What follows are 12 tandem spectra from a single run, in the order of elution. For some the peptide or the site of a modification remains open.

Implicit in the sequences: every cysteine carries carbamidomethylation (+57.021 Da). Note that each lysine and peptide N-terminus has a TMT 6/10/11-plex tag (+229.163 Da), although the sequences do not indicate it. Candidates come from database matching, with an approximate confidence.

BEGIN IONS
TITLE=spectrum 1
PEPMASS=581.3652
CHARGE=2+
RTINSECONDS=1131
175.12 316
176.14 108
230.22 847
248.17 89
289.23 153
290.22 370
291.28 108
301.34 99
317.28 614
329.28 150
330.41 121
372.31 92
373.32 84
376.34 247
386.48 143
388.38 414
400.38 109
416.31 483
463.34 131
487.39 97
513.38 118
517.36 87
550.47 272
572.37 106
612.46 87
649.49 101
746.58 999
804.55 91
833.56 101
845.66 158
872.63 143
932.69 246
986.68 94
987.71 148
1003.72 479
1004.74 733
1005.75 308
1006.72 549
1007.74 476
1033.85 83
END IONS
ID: SVPVSSK
Chance of being right: 99%
Next best: n/a
Mods: only the fixed ones; Molecular formula: C46[13C]8H94N10[15N]2O15; Calculated monoisotopic mass: 1160.7171 Da
Fragment matches: 746.58 [y5] | 317.28 [b1] | 416.31 [b2] | 388.38 [a2] | 550.47 [y3] | 376.34 [y1] | 845.66 [y6] | 289.23 [a1] | 463.34 [y2] | 513.38 [b3] | 572.37 [p-H2O^2] | 649.49 [y4] | 612.46 [b4]

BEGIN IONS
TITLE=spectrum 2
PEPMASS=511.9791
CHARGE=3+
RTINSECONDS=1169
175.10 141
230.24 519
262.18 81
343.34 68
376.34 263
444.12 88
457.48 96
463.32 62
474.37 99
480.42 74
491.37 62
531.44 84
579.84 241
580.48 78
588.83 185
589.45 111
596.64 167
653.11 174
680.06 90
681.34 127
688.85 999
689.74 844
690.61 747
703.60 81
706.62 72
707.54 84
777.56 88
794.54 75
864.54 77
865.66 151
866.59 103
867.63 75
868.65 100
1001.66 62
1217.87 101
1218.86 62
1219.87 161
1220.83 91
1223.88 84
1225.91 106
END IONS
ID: EITGSSLIQK
Chance of being right: 60%
Next best: IEVLM[Oxidation]NGRK, 5%
More than one peptide fits the precursor and some of the fragments.
Fragment matches under the best match: 376.34 [y1] | 588.83 [y9^2]

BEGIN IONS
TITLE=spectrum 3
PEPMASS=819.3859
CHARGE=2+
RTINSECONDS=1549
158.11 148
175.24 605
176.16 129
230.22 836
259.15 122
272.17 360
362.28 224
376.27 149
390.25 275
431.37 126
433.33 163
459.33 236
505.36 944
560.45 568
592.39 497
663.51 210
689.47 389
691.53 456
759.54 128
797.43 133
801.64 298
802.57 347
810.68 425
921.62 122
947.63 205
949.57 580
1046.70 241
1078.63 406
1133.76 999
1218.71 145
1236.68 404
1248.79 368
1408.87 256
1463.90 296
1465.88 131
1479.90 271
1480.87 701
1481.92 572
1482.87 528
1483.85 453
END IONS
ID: CDSVEEETGINR
Chance of being right: 99%
Next best: n/a
Mods: only the fixed ones; Molecular formula: C62[13C]4H109N18[15N]O27S; Calculated monoisotopic mass: 1636.7566 Da
Fragment matches: 1133.76 [y10] | 505.36 [b2] | 175.24 [y1] | 949.57 [b6] | 560.45 [y5] | 592.39 [b3] | 691.53 [b4] | 810.68 [p-H2O^2] | 1078.63 [b7] | 1236.68 [b9] | 689.47 [y6] | 1248.79 [y11] | 802.57 [b5-H2O] | 1463.90 [b11] | 390.25 [b1] | 1046.70 [y9] | 459.33 [y4] | 362.28 [a1] | 663.51 [a4] | 947.63 [y8] | 1218.71 [b9-H2O] | 921.62 [a6]

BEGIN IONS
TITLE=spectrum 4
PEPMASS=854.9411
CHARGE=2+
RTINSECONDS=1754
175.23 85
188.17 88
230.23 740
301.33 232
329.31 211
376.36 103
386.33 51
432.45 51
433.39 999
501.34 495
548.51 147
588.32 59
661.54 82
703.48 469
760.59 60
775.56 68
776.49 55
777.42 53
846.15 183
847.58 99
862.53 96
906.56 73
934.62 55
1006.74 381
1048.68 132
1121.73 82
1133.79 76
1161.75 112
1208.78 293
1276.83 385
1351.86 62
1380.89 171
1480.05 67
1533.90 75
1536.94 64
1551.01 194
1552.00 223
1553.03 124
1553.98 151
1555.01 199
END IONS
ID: VGDSDGSSNLDGK
Chance of being right: 99%
Next best: n/a
Mods: only the fixed ones; Molecular formula: C64[13C]8H119N17[15N]2O28; Calculated monoisotopic mass: 1707.8681 Da
Fragment matches: 433.39 [y2] | 501.34 [b3] | 703.48 [b5] | 1276.83 [b11] | 1006.74 [y8] | 1208.78 [y10] | 301.33 [a1] | 329.31 [b1] | 846.15 [p-H2O^2] | 1380.89 [y12] | 548.51 [y3] | 1048.68 [b9] | 1161.75 [b10] | 376.36 [y1] | 847.58 [b7] | 862.53 [y6] | 661.54 [y4] | 1121.73 [y9] | 1133.79 [a10] | 906.56 [a8] | 775.56 [y5] | 760.59 [b6] | 588.32 [b4] | 934.62 [b8] | 386.33 [b2]

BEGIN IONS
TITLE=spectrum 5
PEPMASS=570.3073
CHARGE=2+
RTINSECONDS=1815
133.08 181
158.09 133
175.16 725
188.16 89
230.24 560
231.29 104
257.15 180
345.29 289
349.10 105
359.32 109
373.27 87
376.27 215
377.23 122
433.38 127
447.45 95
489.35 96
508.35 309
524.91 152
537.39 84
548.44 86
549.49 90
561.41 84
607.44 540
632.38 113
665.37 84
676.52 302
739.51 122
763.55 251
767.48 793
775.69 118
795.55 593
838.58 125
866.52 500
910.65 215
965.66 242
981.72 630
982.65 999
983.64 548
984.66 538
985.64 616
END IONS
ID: DYVCVVR
Chance of being right: 99%
Next best: n/a
Mods: only the fixed ones; Molecular formula: C47[13C]4H83N12[15N]O14S; Calculated monoisotopic mass: 1138.6008 Da
Fragment matches: 767.48 [b4] | 175.16 [y1] | 795.55 [y6] | 607.44 [b3] | 866.52 [b5] | 508.35 [b2] | 345.29 [b1] | 965.66 [b6] | 257.15 [y2-NH3] | 158.09 [y1-NH3] | 632.38 [y5] | 373.27 [y3] | 561.41 [p-H2O^2]

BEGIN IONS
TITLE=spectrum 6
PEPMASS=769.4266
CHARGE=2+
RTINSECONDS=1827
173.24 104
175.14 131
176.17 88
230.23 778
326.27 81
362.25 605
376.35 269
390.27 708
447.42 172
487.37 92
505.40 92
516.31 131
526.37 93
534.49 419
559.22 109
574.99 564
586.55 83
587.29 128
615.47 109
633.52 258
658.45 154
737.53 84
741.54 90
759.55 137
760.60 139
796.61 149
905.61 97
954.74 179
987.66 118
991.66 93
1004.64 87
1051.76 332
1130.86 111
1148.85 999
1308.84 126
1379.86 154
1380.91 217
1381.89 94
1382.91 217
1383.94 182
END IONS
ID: CPPGTYVSAK
Chance of being right: 99%
Next best: n/a
Mods: only the fixed ones; Molecular formula: C63[13C]8H114N14[15N]2O19S; Calculated monoisotopic mass: 1536.8376 Da
Fragment matches: 1148.85 [y9] | 390.27 [b1] | 362.25 [a1] | 574.99 [y9^2] | 534.49 [y3] | 1051.76 [y8] | 376.35 [y1] | 633.52 [y4] | 954.74 [y7] | 447.42 [y2] | 796.61 [y5] | 760.60 [p-H2O^2] | 615.47 [y4-H2O] | 905.61 [b6] | 526.37 [y8^2] | 487.37 [b2] | 1004.64 [b7]

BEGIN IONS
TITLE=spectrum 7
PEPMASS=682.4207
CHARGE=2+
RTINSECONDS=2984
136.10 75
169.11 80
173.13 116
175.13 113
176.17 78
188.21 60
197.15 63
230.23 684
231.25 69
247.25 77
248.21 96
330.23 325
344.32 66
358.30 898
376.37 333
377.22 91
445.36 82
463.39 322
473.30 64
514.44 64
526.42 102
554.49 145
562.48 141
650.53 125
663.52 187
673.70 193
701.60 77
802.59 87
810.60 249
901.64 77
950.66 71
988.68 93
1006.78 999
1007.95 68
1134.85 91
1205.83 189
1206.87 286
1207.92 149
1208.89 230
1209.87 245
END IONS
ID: QPVFTVSK
Chance of being right: 99%
Next best: n/a
Mods: only the fixed ones; Molecular formula: C58[13C]8H108N12[15N]2O16; Calculated monoisotopic mass: 1362.8277 Da
Fragment matches: 1006.78 [y7] | 358.30 [b1] | 376.37 [y1] | 330.23 [a1] | 463.39 [y2] | 810.60 [y5] | 673.70 [p-H2O^2] | 663.52 [y4] | 554.49 [b3] | 562.48 [y3] | 526.42 [a3] | 988.68 [b7] | 377.22 [y1 M+1] | 802.59 [b5] | 445.36 [y2-H2O] | 701.60 [b4] | 901.64 [b6] | 1007.95 [y7 M+1]

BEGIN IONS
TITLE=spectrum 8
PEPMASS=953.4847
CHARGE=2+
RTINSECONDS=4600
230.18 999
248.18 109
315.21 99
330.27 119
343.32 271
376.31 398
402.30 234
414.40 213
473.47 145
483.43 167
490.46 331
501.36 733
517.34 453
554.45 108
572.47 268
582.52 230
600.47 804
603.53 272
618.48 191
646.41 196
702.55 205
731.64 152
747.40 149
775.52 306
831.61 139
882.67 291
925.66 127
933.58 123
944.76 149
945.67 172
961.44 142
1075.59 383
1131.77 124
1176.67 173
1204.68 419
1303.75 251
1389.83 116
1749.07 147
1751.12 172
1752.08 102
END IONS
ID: GDDEEWNEVLNK
Chance of being right: 99%
Next best: n/a
Mods: only the fixed ones; Molecular formula: C77[13C]8H130N18[15N]2O29; Calculated monoisotopic mass: 1904.9522 Da
Fragment matches: 517.34 [b3] | 1204.68 [b8] | 376.31 [y1] | 1075.59 [b7] | 490.46 [y2] | 775.52 [b5] | 603.53 [y3] | 1303.75 [b9] | 402.30 [b2] | 702.55 [y4] | 646.41 [b4] | 618.48 [a4] | 945.67 [y6] | 747.40 [a5] | 944.76 [p-H2O^2] | 473.47 [y6^2 or y2-NH3] | 961.44 [b6] | 831.61 [y5] | 1131.77 [y7] | 1389.83 [y9]

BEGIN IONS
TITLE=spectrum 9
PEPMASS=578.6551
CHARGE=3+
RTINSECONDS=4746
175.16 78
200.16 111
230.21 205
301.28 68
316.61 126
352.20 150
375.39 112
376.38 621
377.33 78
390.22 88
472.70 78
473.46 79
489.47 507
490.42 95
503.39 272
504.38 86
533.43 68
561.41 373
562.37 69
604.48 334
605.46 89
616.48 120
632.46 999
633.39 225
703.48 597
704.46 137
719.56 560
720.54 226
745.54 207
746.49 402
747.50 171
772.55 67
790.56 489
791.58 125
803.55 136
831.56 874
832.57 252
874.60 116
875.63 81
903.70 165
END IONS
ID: AMEAAQLADDLK
Chance of being right: 99%
Next best: n/a
Mods: only the fixed ones; Molecular formula: C69[13C]8H130N16[15N]2O24S; Calculated monoisotopic mass: 1732.9435 Da
Fragment matches: 632.46 [b4] | 831.56 [b6] | 376.38 [y1] | 703.48 [b5] | 719.56 [y4] | 489.47 [y2] | 790.56 [y5] | 561.41 [b3] | 604.48 [y3] | 832.57 [b6 M+1] | 720.54 [y4 M+1] | 633.39 [b4 M+1] | 903.70 [y6] | 704.46 [b5 M+1] | 791.58 [y5 M+1] | 490.42 [y2 M+1] | 605.46 [y3 M+1] | 377.33 [y1 M+1] | 562.37 [b3 M+1] | 301.28 [b1] | 533.43 [a3] | 772.55 [y5-H2O]

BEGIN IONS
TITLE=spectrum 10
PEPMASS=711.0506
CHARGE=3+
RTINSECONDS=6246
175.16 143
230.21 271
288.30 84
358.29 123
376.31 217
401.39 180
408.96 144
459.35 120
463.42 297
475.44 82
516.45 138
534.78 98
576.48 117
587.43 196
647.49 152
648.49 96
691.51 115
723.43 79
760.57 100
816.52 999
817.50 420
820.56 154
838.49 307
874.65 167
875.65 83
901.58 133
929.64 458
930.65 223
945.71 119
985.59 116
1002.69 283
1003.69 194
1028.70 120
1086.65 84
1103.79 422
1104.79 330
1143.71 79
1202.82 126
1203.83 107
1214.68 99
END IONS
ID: QTQNDLVTGANLMDIIR
Chance of being right: 99%
Next best: n/a
Mods: only the fixed ones; Molecular formula: C87[13C]4H156N25[15N]O30S; Calculated monoisotopic mass: 2130.1306 Da
Fragment matches: 816.52 [b5] | 929.64 [b6] | 1103.79 [y10] | 817.50 [b5 M+1] | 1104.79 [y10 M+1] | 1002.69 [y9] | 930.65 [b6 M+1] | 587.43 [b3] | 1003.69 [y9 M+1] | 401.39 [y3] | 874.65 [y7] | 647.49 [y5] | 408.96 [b5^2] | 175.16 [y1] | 516.45 [y4] | 901.58 [a6] | 1202.82 [y11] | 358.29 [b1] | 1028.70 [b7] | 459.35 [b2] | 945.71 [y8] | 1203.83 [y11 M+1] | 760.57 [y6] | 288.30 [y2] | 1086.65 [y10-NH3] | 875.65 [y7 M+1]

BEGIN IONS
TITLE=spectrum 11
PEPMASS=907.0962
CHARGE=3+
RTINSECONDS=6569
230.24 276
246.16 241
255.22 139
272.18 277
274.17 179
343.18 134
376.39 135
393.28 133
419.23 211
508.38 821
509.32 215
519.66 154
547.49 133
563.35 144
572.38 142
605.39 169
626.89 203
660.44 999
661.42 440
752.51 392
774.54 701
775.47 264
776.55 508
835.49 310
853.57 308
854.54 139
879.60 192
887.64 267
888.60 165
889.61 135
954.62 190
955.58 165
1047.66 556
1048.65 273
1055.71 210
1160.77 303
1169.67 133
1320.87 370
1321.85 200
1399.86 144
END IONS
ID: YDPFTTTNTECLCINPGSFPR
Chance of being right: 99%
Next best: n/a
Mods: only the fixed ones; Molecular formula: C116[13C]4H180N29[15N]O38S2; Calculated monoisotopic mass: 2718.2621 Da
Fragment matches: 660.44 [y6] | 508.38 [b2] | 774.54 [y7] | 1047.66 [y9] | 661.42 [y6 M+1] | 752.51 [b4] | 1320.87 [y11] | 835.49 [b5-H2O] | 853.57 [b5] | 1160.77 [y10] | 272.18 [y2] | 1048.65 [y9 M+1] | 887.64 [y8] | 775.47 [y7 M+1] | 509.32 [b2 M+1] | 419.23 [y3] | 1055.71 [b7] | 1321.85 [y11 M+1] | 954.62 [b6] | 605.39 [b3] | 888.60 [y8 M+1] | 563.35 [y5] | 1399.86 [b10] | 854.54 [b5 M+1] | 1169.67 [b8] | 393.28 [b1]

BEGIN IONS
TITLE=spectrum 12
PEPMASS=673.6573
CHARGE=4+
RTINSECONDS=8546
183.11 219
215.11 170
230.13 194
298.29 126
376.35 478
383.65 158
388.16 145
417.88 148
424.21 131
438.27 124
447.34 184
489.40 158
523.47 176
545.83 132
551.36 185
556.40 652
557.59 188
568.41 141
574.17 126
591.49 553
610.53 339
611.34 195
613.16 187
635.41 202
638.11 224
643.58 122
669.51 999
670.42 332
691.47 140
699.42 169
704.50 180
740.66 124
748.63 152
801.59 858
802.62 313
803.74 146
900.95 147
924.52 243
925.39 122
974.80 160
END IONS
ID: VLNLPPENLITSISAVPISQK
Chance of being right: 90%
Next best: n/a
Mods: only the fixed ones; Molecular formula: C117[13C]8H213N27[15N]2O35; Calculated monoisotopic mass: 2690.5988 Da
Fragment matches: 801.59 [y5] | 556.40 [b3] | 591.49 [y3] | 376.35 [y1] | 610.53 [b9^2] | 802.62 [y5 M+1] | 557.59 [b3 M+1] | 704.50 [y4] | 748.63 [b5-H2O]

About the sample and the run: The sample originates from Homo sapiens. Digestion: trypsin. MS2 spectra: HCD, acquired on Orbitrap Fusion. Fragments were measured at unit resolution, so match them within 0.5 m/z.